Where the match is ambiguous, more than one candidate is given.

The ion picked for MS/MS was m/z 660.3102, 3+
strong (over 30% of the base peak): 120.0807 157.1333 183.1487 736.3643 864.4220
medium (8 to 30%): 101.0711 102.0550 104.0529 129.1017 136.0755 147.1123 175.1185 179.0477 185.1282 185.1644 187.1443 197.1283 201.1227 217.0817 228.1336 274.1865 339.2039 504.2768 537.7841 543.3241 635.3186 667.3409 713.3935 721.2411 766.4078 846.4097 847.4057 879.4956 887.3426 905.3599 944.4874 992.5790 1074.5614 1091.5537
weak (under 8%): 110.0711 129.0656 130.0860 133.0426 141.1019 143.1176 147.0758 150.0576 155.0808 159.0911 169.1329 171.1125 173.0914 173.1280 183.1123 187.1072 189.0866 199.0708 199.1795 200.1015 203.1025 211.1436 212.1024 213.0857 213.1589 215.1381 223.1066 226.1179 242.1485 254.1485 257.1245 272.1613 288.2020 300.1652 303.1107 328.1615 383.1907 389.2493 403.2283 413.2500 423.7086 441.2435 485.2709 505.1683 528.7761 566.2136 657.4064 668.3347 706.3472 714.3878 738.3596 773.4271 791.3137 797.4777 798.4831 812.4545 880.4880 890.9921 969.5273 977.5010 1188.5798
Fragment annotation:
  101.0711 Q immonium
  102.0550 E immonium
  104.0529 M immonium
  157.1333 a2
  173.1280 internal LS-28
  175.1185 y1
  183.1123 internal LS-18
  183.1487 internal PI-28
  185.1282 b2
  189.0866 internal SE-28
  199.0708 internal SE-18
  201.1227 internal LS
  211.1436 internal PI
  212.1024 internal NP
  217.0817 internal SE
  242.1485 internal IQ
  254.1485 b3-18
  272.1613 b3
  274.1865 y2
  303.1107 internal GMN
  339.2039 internal PIQ
  383.1907 b4-18
  403.2283 y3
  423.7086 y7-18^2+
  504.2768 y4
  528.7761 y9-18^2+
  537.7841 y9^2+
  635.3186 y5
  736.3643 y6
  791.3137 b8
  846.4097 y7-18
  847.4057 y7-17
  864.4220 y7
  905.3599 b9
  977.5010 y8
  1074.5614 y9
Peptide: ALSEN[Deamidated]SGMNPIQTMTEVR
Chance of being right: 0.70
Next best: ALSENSGMN[Deamidated]PIQTMTEVR, 0.30
Localization is not certain.
From protein: T-complex protein 1 subunit epsilon (CCT5, P48643); Position in protein: 461-478; Protein's organism: Homo sapiens; Measured neutral mass: 1977.909 Da

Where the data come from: Species: Homo sapiens. Experimental condition: material: colorectal tissue, microdissected cells (FFPE); clinical group: cancer. Fragmentation technique: HCD.